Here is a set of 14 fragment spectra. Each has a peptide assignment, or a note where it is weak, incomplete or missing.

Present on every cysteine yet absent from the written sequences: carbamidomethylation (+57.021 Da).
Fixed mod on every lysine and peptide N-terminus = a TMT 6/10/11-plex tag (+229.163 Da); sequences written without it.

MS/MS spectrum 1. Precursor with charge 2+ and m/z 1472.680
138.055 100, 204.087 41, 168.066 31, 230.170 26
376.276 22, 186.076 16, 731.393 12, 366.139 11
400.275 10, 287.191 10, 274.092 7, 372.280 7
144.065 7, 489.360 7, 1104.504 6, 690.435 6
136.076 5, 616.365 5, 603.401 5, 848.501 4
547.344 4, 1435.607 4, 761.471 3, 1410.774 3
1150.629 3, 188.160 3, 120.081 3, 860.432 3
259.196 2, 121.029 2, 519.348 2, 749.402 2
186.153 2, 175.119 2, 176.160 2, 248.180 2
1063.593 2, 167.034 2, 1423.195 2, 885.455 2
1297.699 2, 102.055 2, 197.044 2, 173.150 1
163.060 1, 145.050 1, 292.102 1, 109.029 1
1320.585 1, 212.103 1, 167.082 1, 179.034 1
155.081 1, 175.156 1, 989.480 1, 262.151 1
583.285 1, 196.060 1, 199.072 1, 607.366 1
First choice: no peptide assigned

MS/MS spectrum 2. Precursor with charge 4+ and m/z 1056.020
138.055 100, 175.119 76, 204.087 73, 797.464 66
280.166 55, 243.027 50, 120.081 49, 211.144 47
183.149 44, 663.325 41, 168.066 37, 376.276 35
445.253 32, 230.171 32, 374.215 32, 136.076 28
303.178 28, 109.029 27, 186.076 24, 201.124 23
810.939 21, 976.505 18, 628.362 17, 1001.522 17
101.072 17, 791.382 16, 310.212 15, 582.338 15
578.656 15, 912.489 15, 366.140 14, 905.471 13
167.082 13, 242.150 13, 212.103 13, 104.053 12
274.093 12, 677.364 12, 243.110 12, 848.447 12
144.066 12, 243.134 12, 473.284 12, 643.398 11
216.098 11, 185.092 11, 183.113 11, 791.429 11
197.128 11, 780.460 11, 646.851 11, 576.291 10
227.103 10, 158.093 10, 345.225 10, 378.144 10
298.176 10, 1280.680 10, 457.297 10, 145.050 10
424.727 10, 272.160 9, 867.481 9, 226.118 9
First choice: none found

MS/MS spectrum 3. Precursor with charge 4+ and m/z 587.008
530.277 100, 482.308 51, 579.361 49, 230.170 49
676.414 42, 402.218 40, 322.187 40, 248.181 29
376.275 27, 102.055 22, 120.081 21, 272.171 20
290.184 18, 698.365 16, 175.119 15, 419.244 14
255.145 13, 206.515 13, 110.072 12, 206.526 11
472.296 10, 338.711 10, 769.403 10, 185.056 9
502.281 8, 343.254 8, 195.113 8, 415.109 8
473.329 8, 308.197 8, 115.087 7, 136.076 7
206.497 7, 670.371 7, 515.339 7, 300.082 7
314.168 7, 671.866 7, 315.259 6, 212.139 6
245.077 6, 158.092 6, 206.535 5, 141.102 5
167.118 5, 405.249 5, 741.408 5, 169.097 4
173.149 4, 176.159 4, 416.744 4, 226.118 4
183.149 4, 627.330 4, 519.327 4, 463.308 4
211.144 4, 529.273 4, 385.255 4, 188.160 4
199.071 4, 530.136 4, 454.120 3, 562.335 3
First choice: GDQPAAS[+79.9663]GDSDDDEPPPLPR (60%) / GDQPAASGDS[+79.9663]DDDEPPPLPR (40%)
The fragments leave the site open.
Protein: Membrane-associated progesterone receptor component 1 (PGRMC1, O00264); Protein positions: 48-67
Fragment matches, assuming the first:
530.277 100 <b3>, 482.308 51 <y4>, 579.361 49 <y5>, 230.170 49 <whole tag>
676.414 42 <y6>, 402.218 40 <b2>, 322.187 40 <?>, 248.181 29 <?>
376.275 27 <?>, 102.055 22 <imm E>, 120.081 21 <?>, 272.171 20 <y2>
290.184 18 <y5++>, 698.365 16 <b5>, 175.119 15 <y1>, 419.244 14 <?>
255.145 13 <y2-NH3>, 206.515 13 <?>, 110.072 12 <?>, 206.526 11 <?>
472.296 10 <?>, 338.711 10 <y6++>, 769.403 10 <b6>, 185.056 9 <?>
502.281 8 <a3>, 343.254 8 <?>, 195.113 8 <internal PP>, 415.109 8 <?>
473.329 8 <?>, 308.197 8 <internal PPL>, 115.087 7 <?>, 136.076 7 <?>
206.497 7 <?>, 670.371 7 <a5>, 515.339 7 <?>, 300.082 7 <?>
314.168 7 <?>, 671.866 7 <?>, 315.259 6 <?>, 212.139 6 <?>
245.077 6 <internal DE>, 158.092 6 <y1-NH3>, 206.535 5 <?>, 141.102 5 <internal PA-CO>
167.118 5 <internal PP-CO>, 405.249 5 <internal PPPL>, 741.408 5 <a6>, 169.097 4 <internal PA>
173.149 4 <?>, 176.159 4 <?>, 416.744 4 <?>, 226.118 4 <internal QP>
183.149 4 <internal PL-CO>, 627.330 4 <b4>, 519.327 4 <?>, 463.308 4 <?>
211.144 4 <internal PL>, 529.273 4 <?>, 385.255 4 <y3>, 188.160 4 <?>
199.071 4 <?>, 530.136 4 <?>, 454.120 3 <?>, 562.335 3 <y5-NH3>

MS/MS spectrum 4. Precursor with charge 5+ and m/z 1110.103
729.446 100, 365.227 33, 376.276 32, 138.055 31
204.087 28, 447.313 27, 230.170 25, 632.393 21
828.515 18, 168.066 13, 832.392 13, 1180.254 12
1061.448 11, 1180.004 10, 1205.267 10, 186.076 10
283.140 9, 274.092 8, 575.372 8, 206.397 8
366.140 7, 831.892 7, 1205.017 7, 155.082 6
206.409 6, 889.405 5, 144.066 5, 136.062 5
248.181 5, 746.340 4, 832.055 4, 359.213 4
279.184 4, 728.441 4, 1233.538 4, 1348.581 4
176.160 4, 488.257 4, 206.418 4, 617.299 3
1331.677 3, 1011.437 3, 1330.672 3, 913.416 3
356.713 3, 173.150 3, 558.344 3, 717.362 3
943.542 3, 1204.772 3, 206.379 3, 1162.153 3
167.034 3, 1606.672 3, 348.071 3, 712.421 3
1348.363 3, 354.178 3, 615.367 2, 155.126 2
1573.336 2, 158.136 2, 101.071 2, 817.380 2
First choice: EEEEAEDKEDDEDKDEDEEDEEDKEEDEEEDVPGQAK selected as M+2 (99%)
Theoretical neutral mass: 5543.4740 Da; Share of listed intensity explained: 64%; Protein: Calreticulin (CALR, P27797); Protein positions: 378-414
Fragment matches:
729.446 100 <y5>, 365.227 33 <y5++>, 376.276 32 <y1>, 138.055 31 <?>
204.087 28 <?>, 447.313 27 <y2>, 230.170 25 <whole tag>, 632.393 21 <y4>
828.515 18 <y6>, 168.066 13 <?>, 832.392 13 <b15+++ isotope>, 1180.254 12 <?>
1061.448 11 <b7>, 1180.004 10 <?>, 1205.267 10 <?>, 186.076 10 <?>
283.140 9 <internal PGQ>, 274.092 8 <?>, 575.372 8 <y3>, 206.397 8 <?>
366.140 7 <?>, 831.892 7 <b10++>, 1205.017 7 <?>, 155.082 6 <internal PG>
206.409 6 <?>, 889.405 5 <b11++>, 144.066 5 <?>, 136.062 5 <?>
248.181 5 <?>, 746.340 4 <b4>, 832.055 4 <b15+++>, 359.213 4 <b1>
279.184 4 <?>, 728.441 4 <?>, 1233.538 4 <?>, 1348.581 4 <?>
176.160 4 <?>, 488.257 4 <b2>, 206.418 4 <?>, 617.299 3 <b3>
1331.677 3 <y10 isotope>, 1011.437 3 <b13++>, 1330.672 3 <y10>, 913.416 3 <b17+++>
356.713 3 <y5-NH3++>, 173.150 3 <?>, 558.344 3 <y3-NH3>, 717.362 3 <internal DKED>
943.542 3 <y7>, 1204.772 3 <?>, 206.379 3 <?>, 1162.153 3 <b23+++>
167.034 3 <?>, 1606.672 3 <?>, 348.071 3 <?>, 712.421 3 <y5-NH3>
1348.363 3 <?>, 354.178 3 <internal PGQA>, 615.367 2 <y4-NH3>, 155.126 2 <?>
1573.336 2 <?>, 158.136 2 <?>, 101.071 2 <imm Q>, 817.380 2 <b5>

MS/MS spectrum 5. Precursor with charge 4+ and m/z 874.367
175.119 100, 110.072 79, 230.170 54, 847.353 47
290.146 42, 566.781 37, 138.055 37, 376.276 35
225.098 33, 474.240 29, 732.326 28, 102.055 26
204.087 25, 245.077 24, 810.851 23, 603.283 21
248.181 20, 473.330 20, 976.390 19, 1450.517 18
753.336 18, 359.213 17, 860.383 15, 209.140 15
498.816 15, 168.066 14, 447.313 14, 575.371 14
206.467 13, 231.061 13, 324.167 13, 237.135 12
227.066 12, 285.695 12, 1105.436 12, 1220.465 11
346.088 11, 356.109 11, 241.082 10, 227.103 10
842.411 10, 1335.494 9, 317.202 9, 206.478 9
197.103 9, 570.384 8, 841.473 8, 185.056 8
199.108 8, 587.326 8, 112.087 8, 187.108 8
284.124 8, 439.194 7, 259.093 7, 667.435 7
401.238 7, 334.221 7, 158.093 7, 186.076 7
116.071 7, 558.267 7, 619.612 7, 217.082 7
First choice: EDEEDEEDDDVSHVDEEDCLGVQREDR selected as M+2 (99%)
Theoretical neutral mass: 3491.4229 Da; Share of listed intensity explained: 71%; Protein: Peroxisomal membrane protein PEX14 (PEX14, O75381); Protein positions: 324-350
Fragment matches:
175.119 100 <y1>, 110.072 79 <imm H>, 230.170 54 <whole tag>, 847.353 47 <b5>
290.146 42 <y2>, 566.781 37 <y9++>, 138.055 37 <?>, 376.276 35 <?>
225.098 33 <internal SH>, 474.240 29 <b2>, 732.326 28 <b4>, 102.055 26 <imm E>
204.087 25 <?>, 245.077 24 <internal DE>, 810.851 23 <y13++>, 603.283 21 <b3>
248.181 20 <?>, 473.330 20 <?>, 976.390 19 <b6>, 1450.517 18 <b10>
753.336 18 <y12++>, 359.213 17 <b1>, 860.383 15 <y14++>, 209.140 15 <internal HV-CO>
498.816 15 <?>, 168.066 14 <?>, 447.313 14 <?>, 575.371 14 <?>
206.467 13 <?>, 231.061 13 <internal DD>, 324.167 13 <internal VSH>, 237.135 12 <internal HV>
227.066 12 <internal DE-H2O>, 285.695 12 <?>, 1105.436 12 <b7>, 1220.465 11 <b8>
346.088 11 <internal DDD>, 356.109 11 <?>, 241.082 10 <internal EE-H2O>, 227.103 10 <?>
842.411 10 <y7-NH3>, 1335.494 9 <b9>, 317.202 9 <?>, 206.478 9 <?>
197.103 9 <internal SH-CO>, 570.384 8 <?>, 841.473 8 <?>, 185.056 8 <?>
199.108 8 <?>, 587.326 8 <?>, 112.087 8 <imm R-NH3>, 187.108 8 <internal VS>
284.124 8 <?>, 439.194 7 <internal DVSH>, 259.093 7 <internal EE>, 667.435 7 <?>
401.238 7 <?>, 334.221 7 <?>, 158.093 7 <y1-NH3>, 186.076 7 <?>
116.071 7 <?>, 558.267 7 <y4-NH3>, 619.612 7 <y15+++>, 217.082 7 <internal DE-CO>

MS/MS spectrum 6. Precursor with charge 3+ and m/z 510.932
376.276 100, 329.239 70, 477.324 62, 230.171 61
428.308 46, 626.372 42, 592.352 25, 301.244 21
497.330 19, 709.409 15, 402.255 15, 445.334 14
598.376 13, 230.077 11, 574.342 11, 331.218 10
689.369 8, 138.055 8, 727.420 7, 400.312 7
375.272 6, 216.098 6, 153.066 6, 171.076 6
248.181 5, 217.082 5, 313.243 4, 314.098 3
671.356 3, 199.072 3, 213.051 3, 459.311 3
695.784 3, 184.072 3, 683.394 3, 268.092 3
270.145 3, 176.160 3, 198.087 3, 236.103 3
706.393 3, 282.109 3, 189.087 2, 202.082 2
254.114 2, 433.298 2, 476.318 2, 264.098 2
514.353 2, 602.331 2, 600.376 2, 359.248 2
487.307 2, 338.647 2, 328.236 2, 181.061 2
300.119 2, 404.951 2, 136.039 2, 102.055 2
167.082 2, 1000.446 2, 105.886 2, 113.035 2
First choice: VVS[+79.9663]ETNDTK (98%)
Theoretical neutral mass: 1529.7744 Da; Share of listed intensity explained: 76%; Protein: Keratin, type I cytoskeletal 18 (KRT18, P05783); Protein positions: 418-426
Fragment matches:
376.276 100 <y1>, 329.239 70 <b1>, 477.324 62 <y2>, 230.171 61 <whole tag>
428.308 46 <b2>, 626.372 42 <b4-H3PO4>, 592.352 25 <y3>, 301.244 21 <a1>
497.330 19 <b3-H3PO4>, 709.409 15 <?>, 402.255 15 <?>, 445.334 14 <?>
598.376 13 <?>, 230.077 11 <internal ND>, 574.342 11 <y3-H2O>, 331.218 10 <?>
689.369 8 <y4-NH3>, 138.055 8 <?>, 727.420 7 <b5-H3PO4>, 400.312 7 <a2>
375.272 6 <?>, 216.098 6 <internal TN>, 153.066 6 <?>, 171.076 6 <?>
248.181 5 <?>, 217.082 5 <internal DT>, 313.243 4 <?>, 314.098 3 <?>
671.356 3 <?>, 199.072 3 <internal DT-H2O>, 213.051 3 <?>, 459.311 3 <y2-H2O>
695.784 3 <?>, 184.072 3 <?>, 683.394 3 <?>, 268.092 3 <?>
270.145 3 <?>, 176.160 3 <?>, 198.087 3 <internal TN-H2O>, 236.103 3 <?>
706.393 3 <y4>, 282.109 3 <?>, 189.087 2 <internal DT-CO>, 202.082 2 <internal ND-CO>
254.114 2 <?>, 433.298 2 <?>, 476.318 2 <?>, 264.098 2 <?>
514.353 2 <?>, 602.331 2 <?>, 600.376 2 <?>, 359.248 2 <y1-NH3>
487.307 2 <?>, 338.647 2 <?>, 328.236 2 <?>, 181.061 2 <?>
300.119 2 <?>, 404.951 2 <?>, 136.039 2 <?>, 102.055 2 <imm E>
167.082 2 <?>, 1000.446 2 <?>, 105.886 2 <?>, 113.035 2 <?>

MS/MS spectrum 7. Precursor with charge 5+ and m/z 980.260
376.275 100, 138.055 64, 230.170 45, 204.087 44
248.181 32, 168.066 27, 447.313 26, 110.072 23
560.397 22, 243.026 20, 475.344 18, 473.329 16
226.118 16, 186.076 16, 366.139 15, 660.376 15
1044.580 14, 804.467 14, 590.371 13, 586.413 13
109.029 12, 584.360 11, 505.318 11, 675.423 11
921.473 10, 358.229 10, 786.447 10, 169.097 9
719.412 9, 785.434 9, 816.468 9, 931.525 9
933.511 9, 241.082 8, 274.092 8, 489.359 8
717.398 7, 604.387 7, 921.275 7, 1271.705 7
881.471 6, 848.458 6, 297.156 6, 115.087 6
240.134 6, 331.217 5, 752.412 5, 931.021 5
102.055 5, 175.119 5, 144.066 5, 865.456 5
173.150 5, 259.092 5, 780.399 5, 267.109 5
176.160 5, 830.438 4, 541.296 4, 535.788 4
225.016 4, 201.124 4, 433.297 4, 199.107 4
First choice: no confident match

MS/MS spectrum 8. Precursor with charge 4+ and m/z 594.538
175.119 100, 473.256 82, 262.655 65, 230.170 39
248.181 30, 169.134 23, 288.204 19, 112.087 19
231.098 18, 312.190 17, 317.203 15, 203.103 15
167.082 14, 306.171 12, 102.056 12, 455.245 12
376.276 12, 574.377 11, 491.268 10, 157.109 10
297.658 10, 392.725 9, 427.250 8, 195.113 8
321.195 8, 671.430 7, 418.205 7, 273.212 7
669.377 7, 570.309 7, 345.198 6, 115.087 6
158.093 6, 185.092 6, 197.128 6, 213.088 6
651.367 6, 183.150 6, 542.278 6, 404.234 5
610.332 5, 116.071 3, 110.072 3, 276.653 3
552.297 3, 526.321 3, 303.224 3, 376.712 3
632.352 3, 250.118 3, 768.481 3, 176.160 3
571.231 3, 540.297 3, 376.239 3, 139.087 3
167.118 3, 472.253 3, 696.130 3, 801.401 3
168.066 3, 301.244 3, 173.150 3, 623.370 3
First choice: unknown

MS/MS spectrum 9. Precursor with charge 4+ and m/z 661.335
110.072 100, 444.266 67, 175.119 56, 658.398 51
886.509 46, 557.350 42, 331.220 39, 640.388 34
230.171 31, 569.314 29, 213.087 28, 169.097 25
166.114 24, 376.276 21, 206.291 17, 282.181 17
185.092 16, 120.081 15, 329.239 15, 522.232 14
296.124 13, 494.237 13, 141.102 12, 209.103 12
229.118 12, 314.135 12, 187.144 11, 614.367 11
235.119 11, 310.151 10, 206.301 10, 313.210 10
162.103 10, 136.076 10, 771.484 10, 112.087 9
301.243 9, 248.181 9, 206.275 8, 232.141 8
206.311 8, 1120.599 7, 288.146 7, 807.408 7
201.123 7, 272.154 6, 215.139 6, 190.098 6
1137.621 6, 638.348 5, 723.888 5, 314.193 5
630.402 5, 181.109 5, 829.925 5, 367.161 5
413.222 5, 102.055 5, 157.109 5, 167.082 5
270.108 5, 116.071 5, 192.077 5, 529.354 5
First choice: VDLTLDPDTAHPALMLS[+79.9663]PDRR (98%)
Theoretical neutral mass: 2641.3138 Da; Share of listed intensity explained: 81%; Protein: E3 ubiquitin-protein ligase TRIM41 (TRIM41, Q8WV44); Protein positions: 431-451
Fragment matches:
110.072 100 <imm H>, 444.266 67 <b2>, 175.119 56 <y1>, 658.398 51 <b4>
886.509 46 <b6>, 557.350 42 <b3>, 331.220 39 <y2>, 640.388 34 <b4-H2O>
230.171 31 <whole tag>, 569.314 29 <y10-H3PO4++>, 213.087 28 <internal DP>, 169.097 25 <internal PA>
166.114 24 <y2++>, 376.276 21 <?>, 206.291 17 <?>, 282.181 17 <internal PAL>
185.092 16 <internal DP-CO>, 120.081 15 <?>, 329.239 15 <b1>, 522.232 14 <internal PDTAH>
296.124 13 <internal PDT-H2O>, 494.237 13 <?>, 141.102 12 <internal PA-CO>, 209.103 12 <internal AH>
229.118 12 <internal DL>, 314.135 12 <internal PDT>, 187.144 11 <internal LT-CO>, 614.367 11 <?>
235.119 11 <internal HP>, 310.151 10 <internal TAH>, 206.301 10 <?>, 313.210 10 <y2-H2O>
162.103 10 <?>, 136.076 10 <?>, 771.484 10 <b5>, 112.087 9 <imm R-NH3>
301.243 9 <a1>, 248.181 9 <?>, 206.275 8 <?>, 232.141 8 <?>
206.311 8 <?>, 1120.599 7 <?>, 288.146 7 <?>, 807.408 7 <?>
201.123 7 <internal DL-CO>, 272.154 6 <y4++>, 215.139 6 <internal LT>, 190.098 6 <?>
1137.621 6 <y10-H3PO4>, 638.348 5 <?>, 723.888 5 <y13-H3PO4++>, 314.193 5 <y2-NH3>
630.402 5 <a4>, 181.109 5 <internal AH-CO>, 829.925 5 <y15-H3PO4++>, 367.161 5 <?>
413.222 5 <internal PALM>, 102.055 5 <?>, 157.109 5 <y1-H2O>, 167.082 5 <?>
270.108 5 <?>, 116.071 5 <?>, 192.077 5 <?>, 529.354 5 <a3>

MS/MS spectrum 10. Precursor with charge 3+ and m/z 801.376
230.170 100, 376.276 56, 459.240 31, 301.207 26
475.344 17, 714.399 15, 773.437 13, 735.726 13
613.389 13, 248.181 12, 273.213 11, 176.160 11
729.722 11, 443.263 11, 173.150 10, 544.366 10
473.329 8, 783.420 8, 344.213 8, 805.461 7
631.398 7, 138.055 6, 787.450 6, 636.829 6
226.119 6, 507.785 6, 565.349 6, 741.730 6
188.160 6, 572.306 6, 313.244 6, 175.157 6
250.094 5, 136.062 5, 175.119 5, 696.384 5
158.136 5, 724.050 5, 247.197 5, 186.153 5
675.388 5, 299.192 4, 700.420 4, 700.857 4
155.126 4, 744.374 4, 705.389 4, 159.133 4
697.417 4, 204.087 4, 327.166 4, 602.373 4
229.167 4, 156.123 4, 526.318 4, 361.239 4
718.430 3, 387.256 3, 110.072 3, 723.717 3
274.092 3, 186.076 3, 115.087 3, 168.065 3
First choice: no peptide assigned

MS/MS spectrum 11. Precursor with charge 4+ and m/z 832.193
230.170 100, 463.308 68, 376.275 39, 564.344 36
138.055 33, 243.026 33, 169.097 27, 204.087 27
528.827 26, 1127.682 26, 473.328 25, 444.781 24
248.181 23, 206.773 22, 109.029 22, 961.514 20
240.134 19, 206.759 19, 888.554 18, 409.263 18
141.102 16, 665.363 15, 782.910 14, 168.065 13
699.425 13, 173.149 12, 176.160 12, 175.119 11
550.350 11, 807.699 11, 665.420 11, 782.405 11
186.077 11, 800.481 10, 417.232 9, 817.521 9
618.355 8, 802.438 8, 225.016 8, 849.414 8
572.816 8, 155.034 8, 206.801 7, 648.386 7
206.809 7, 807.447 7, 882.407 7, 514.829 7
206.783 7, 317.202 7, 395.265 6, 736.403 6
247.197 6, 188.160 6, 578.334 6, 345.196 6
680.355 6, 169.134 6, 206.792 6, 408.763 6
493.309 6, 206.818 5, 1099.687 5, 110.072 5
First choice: none found

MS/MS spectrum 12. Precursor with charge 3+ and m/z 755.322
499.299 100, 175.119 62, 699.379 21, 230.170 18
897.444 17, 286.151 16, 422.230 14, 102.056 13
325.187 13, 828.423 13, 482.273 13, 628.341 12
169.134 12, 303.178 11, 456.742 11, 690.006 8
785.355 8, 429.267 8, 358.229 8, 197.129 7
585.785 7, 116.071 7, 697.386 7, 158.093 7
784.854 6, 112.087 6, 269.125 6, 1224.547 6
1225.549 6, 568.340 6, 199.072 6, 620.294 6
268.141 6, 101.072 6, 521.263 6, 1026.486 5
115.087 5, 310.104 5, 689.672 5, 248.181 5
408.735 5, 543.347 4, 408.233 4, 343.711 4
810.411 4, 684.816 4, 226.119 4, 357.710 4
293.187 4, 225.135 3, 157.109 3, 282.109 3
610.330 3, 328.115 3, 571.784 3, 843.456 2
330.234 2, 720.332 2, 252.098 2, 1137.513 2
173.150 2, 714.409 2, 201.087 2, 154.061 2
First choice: QAREES[+79.9663]EES[+79.9663]EAEPVQR selected as M+1 (99%)
Theoretical neutral mass: 2261.9406 Da; Share of listed intensity explained: 77%; Protein: HIRA-interacting protein 3 (HIRIP3, Q9BW71); Protein positions: 191-206
Fragment matches:
499.299 100 <y4>, 175.119 62 <y1>, 699.379 21 <y6>, 230.170 18 <whole tag>
897.444 17 <y8-H3PO4>, 286.151 16 <y2-NH3>, 422.230 14 <b5++>, 102.056 13 <imm E>
325.187 13 <internal PVQ>, 828.423 13 <y7>, 482.273 13 <y4-NH3>, 628.341 12 <y5>
169.134 12 <internal PV-CO>, 303.178 11 <y2>, 456.742 11 <b6-H3PO4++>, 690.006 8 <?>
785.355 8 <?>, 429.267 8 <b2>, 358.229 8 <b1>, 197.129 7 <internal PV>
585.785 7 <b8-H3PO4++>, 116.071 7 <?>, 697.386 7 <b4-NH3>, 158.093 7 <y1-NH3>
784.854 6 <?>, 112.087 6 <imm R-NH3>, 269.125 6 <?>, 1224.547 6 <?>
1225.549 6 <?>, 568.340 6 <b3-NH3>, 199.072 6 <?>, 620.294 6 <?>
268.141 6 <?>, 101.072 6 <imm Q>, 521.263 6 <b7-H3PO4++>, 1026.486 5 <y9-H3PO4>
115.087 5 <?>, 310.104 5 <?>, 689.672 5 <?>, 248.181 5 <?>
408.735 5 <?>, 543.347 4 <?>, 408.233 4 <?>, 343.711 4 <?>
810.411 4 <y7-H2O>, 684.816 4 <?>, 226.119 4 <?>, 357.710 4 <b4++>
293.187 4 <b3++>, 225.135 3 <?>, 157.109 3 <y1-H2O>, 282.109 3 <?>
610.330 3 <y5-H2O>, 328.115 3 <?>, 571.784 3 <?>, 843.456 2 <b5>
330.234 2 <a1>, 720.332 2 <?>, 252.098 2 <?>, 1137.513 2 <?>
173.150 2 <?>, 714.409 2 <b4>, 201.087 2 <internal EA>, 154.061 2 <?>

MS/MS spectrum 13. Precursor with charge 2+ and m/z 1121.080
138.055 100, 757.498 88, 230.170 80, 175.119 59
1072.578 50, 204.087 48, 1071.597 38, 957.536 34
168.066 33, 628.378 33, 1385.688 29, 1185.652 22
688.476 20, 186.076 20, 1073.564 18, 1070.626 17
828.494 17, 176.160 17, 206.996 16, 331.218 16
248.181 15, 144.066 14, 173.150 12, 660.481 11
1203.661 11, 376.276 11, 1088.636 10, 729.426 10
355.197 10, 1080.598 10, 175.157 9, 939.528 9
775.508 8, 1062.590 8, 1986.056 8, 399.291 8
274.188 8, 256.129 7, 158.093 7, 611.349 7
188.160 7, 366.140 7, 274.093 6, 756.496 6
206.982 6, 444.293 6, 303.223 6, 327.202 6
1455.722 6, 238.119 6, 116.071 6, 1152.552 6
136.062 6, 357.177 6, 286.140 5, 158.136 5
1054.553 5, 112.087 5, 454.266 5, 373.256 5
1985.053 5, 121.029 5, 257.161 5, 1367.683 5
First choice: no peptide assigned

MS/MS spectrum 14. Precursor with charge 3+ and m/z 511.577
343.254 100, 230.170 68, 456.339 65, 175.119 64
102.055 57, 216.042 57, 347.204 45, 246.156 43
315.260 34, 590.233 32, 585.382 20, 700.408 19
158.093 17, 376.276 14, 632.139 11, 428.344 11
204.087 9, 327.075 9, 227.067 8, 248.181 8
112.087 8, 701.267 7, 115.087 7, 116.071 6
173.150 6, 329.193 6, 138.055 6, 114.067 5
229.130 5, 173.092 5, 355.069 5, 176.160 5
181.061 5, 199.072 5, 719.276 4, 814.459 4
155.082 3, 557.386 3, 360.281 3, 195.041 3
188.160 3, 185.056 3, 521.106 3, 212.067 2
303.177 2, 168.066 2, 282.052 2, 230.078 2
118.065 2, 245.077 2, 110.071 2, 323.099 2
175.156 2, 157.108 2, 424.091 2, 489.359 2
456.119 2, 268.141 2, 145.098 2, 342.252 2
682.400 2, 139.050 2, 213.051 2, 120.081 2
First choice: LIEDNEYT[+79.9663]AR (60%) / LIEDNEY[+79.9663]TAR (40%)
The fragments leave the site open.
Fragment matches, assuming the first:
343.254 100 <b1>, 230.170 68 <whole tag>, 456.339 65 <b2>, 175.119 64 <y1>
102.055 57 <imm E>, 216.042 57 <?>, 347.204 45 <?>, 246.156 43 <y2>
315.260 34 <a1>, 590.233 32 <y4>, 585.382 20 <b3>, 700.408 19 <b4>
158.093 17 <y1-NH3>, 376.276 14 <?>, 632.139 11 <?>, 428.344 11 <a2>
204.087 9 <?>, 327.075 9 <?>, 227.067 8 <internal ED-H2O>, 248.181 8 <?>
112.087 8 <imm R-NH3>, 701.267 7 <y5-H2O>, 115.087 7 <?>, 116.071 6 <?>
173.150 6 <?>, 329.193 6 <y3-H3PO4>, 138.055 6 <?>, 114.067 5 <?>
229.130 5 <y2-NH3>, 173.092 5 <?>, 355.069 5 <?>, 176.160 5 <?>
181.061 5 <?>, 199.072 5 <?>, 719.276 4 <y5>, 814.459 4 <b5>
155.082 3 <?>, 557.386 3 <a3>, 360.281 3 <?>, 195.041 3 <?>
188.160 3 <?>, 185.056 3 <?>, 521.106 3 <?>, 212.067 2 <?>
303.177 2 <?>, 168.066 2 <?>, 282.052 2 <?>, 230.078 2 <internal DN>
118.065 2 <?>, 245.077 2 <internal ED>, 110.071 2 <?>, 323.099 2 <?>
175.156 2 <?>, 157.108 2 <y1-H2O>, 424.091 2 <?>, 489.359 2 <?>
456.119 2 <?>, 268.141 2 <?>, 145.098 2 <?>, 342.252 2 <?>
682.400 2 <b4-H2O>, 139.050 2 <?>, 213.051 2 <?>, 120.081 2 <?>

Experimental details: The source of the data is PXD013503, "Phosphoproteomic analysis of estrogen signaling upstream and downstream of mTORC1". This sample is of Homo sapiens origin. Tandem mass spectra were obtained on Q Exactive.